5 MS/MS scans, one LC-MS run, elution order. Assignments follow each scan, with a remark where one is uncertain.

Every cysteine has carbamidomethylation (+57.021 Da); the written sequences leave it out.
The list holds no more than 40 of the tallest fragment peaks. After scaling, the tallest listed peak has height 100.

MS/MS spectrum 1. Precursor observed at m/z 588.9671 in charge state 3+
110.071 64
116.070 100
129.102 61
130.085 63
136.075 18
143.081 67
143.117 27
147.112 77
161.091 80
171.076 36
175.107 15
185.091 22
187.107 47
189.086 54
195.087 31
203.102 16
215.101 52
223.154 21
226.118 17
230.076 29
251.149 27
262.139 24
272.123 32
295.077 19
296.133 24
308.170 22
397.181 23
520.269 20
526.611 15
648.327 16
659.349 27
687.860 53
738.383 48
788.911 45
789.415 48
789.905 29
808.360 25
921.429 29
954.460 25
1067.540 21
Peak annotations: a2 = 161.09; y1 = 147.11; imm H = 110.07; y1-17 = 130.09; y1-18 = 129.10; b2 = 189.09; y12(2+) = 687.86; y13(2+) = 738.38; y14(2+) 13C = 789.42; y14(2+) = 788.91; b2-18 = 171.08; b3-18 = 272.12; internal GH = 195.09; internal HL = 251.15; y11(2+) = 659.35; y8 = 954.46; internal TGH = 296.13; y2 = 262.14; internal TTGH = 397.18; internal GHL = 308.17; internal TT-18 = 185.09; y9 = 1067.54; internal HL-28 = 223.15; imm Y = 136.08; internal TT = 203.10; internal TT-28 = 175.11
Possible peptides: {"STTTGHLIYK(me)CGGIDK": "60%", "STTTGHLIYKCGGID(me)K": "25%"}
Measured neutral mass: 1763.879 Da

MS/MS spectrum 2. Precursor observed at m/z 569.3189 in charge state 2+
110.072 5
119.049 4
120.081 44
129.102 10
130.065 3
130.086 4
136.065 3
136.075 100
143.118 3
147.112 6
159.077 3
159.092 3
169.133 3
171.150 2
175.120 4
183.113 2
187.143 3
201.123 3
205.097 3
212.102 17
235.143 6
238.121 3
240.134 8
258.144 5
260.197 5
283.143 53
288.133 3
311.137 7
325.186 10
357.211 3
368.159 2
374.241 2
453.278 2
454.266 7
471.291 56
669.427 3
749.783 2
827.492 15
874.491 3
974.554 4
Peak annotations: imm Y = 136.08; y4 = 471.29; a2 = 283.14; imm F = 120.08; internal PN = 212.10; y8 = 827.49; internal PNL = 325.19; y1-18 = 129.10; internal GTV-18 = 240.13; b2 = 311.14; y4-17 = 454.27; y1 = 147.11; y2 = 260.20; internal GTV = 258.14; y1-17 = 130.09; y9 = 974.55; internal FG = 205.10; y6 = 669.43; y3-17 = 357.21; internal GT = 159.08; internal TV = 201.12; internal TV-18 = 183.11; y4-18 = 453.28; b3 = 368.16; y3 = 374.24
Possible peptides: {"YFGTVVPNLK": "99%"}
Measured neutral mass: 1136.623 Da; Peptide ends: one end was not made by the enzyme

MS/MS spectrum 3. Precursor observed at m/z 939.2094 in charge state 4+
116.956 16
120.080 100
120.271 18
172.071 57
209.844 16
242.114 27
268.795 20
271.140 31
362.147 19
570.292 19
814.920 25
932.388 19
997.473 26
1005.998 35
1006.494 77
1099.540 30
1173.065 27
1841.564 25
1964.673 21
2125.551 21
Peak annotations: imm F = 120.08; y18(2+) = 1006.49; b2 = 172.07; b3 = 271.14; y20(2+) = 1099.54; y21(2+) = 1173.07; y14(2+) = 814.92; y5 = 570.29
Possible peptides: {"GNVFTNYQTGTILFGEPATNAQ(deam)HSFFQLVHQGTK": "20%", "GNVFTNYQTGTILFGEPATNAQHSFFQ(deam)LVHQGTK": "20%", "GNVFTNYQTGTILFGEPATN(deam)AQHSFFQLVHQGTK": "10%"}
Measured neutral mass: 3752.808 Da

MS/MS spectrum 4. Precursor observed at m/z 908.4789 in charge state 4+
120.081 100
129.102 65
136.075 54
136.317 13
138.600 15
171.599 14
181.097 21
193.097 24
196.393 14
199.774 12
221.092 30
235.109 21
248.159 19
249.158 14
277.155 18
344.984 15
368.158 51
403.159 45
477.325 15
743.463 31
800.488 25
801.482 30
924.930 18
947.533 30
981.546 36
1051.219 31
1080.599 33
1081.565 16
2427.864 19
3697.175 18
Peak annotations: imm F = 120.08; y1-18 = 129.10; imm Y = 136.08; b3 = 368.16; y17(2+) = 981.55; y7 = 743.46; b2 = 221.09; y8 = 800.49; a2 = 193.10; y2 = 248.16
Possible peptides: {"GYFIKPTVFGDVTENM(ox)QIVREEIFGPVVSLTK with an M+1 precursor": "45%", "GYFIKPTVFGDVTEN(deam)M(ox)QIVREEIFGPVVSLTK": "5%"}
Measured neutral mass: 3629.886 Da (M+1 peak)

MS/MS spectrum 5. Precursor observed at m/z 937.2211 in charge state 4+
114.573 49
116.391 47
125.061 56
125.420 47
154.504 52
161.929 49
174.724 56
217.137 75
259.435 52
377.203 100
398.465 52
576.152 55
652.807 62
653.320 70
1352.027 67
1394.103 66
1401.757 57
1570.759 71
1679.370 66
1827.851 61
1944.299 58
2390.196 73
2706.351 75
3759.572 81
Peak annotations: no assignments
Possible peptides: no confident match
Measured neutral mass: 3744.855 Da

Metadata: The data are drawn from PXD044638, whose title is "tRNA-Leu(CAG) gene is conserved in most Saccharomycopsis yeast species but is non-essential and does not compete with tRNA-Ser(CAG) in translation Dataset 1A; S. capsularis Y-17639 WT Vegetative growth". Taxon: Saccharomycopsis capsularis. The study tests whether the conserved tRNA-Leu(CAG) gene in Saccharomycopsis yeasts leads to leucine translation of CUG codons, which are normally read as serine. This dataset holds proteomics of wild-type S. capsularis grown vegetatively on YPD agar, measured as whole cell lysates or pseudo-fractions. Recorded for this sample: strain: NRRL Y-17639; genotype: wild type; material: cells; medium: YPD agar; time: vegetative growth, 3 days. Digestion protease: trypsin. Instrument: Q Exactive, HCD.